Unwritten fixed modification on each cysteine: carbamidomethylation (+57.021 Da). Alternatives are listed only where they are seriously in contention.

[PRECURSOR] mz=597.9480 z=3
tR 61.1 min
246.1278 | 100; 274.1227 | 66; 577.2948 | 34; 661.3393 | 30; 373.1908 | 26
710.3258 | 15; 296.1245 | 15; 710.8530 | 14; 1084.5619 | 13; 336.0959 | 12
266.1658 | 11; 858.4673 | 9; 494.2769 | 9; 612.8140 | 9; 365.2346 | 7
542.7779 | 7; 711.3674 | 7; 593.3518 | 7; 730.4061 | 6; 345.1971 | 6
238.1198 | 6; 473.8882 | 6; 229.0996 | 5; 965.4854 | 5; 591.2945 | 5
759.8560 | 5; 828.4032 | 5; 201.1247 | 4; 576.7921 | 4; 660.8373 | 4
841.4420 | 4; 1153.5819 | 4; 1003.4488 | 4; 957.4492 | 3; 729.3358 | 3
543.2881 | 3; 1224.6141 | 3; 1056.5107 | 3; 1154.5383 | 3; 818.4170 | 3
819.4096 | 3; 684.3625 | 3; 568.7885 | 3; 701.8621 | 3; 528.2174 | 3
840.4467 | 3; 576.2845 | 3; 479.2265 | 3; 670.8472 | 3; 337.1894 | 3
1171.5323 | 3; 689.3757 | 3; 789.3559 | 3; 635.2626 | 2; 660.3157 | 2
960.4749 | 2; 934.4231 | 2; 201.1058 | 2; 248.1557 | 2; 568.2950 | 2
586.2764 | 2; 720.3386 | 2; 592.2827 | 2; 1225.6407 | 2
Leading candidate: CLVPAS(ph)PEQHVEVDK(+4) (prob. 0.99)
Modifications: phosphorylation on S6 and a SILAC label on K15; Calculated monoisotopic mass: 1790.8212 Da; Mass error: +0.5 ppm; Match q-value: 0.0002
Matched peaks:
  246.13 a2+
  248.16 y2-H2O+
  266.17 y2+
  274.12 b2+
  336.10 PAS(ph) internal
  345.20 a3+
  365.23 y3+
  373.19 b3+
  473.89 y12+++
  494.28 y4+
  542.78 y9++
  577.29 y10-H3PO4++
  591.29 PEQHV internal
  593.35 y5+
  612.81 y11-H3PO4++
  661.34 y12-H3PO4++
  710.33 y12++
  730.41 y6+
  759.86 y13++
  840.45 y7-H2O+
  841.44 y7-NH3+
  858.47 y7+
  1084.56 y9+
  1153.58 y10-H3PO4+
  1224.61 y11-H3PO4+

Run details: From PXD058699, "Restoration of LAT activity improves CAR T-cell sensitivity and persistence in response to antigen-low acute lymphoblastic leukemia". The sample material stems from Homo sapiens. Recorded for this sample: strain: Jurkat (CD22BBz CAR clone) co-incubated with NALM6; material: cells; time: 15 min co-incubation; extract: phosphopeptides (TiO2 and Fe-NTA enrichment); fraction: high pH fraction 11. Proteins were cut into peptides with trypsin. Instrument: Q Exactive HF-X (fragmentation by HCD).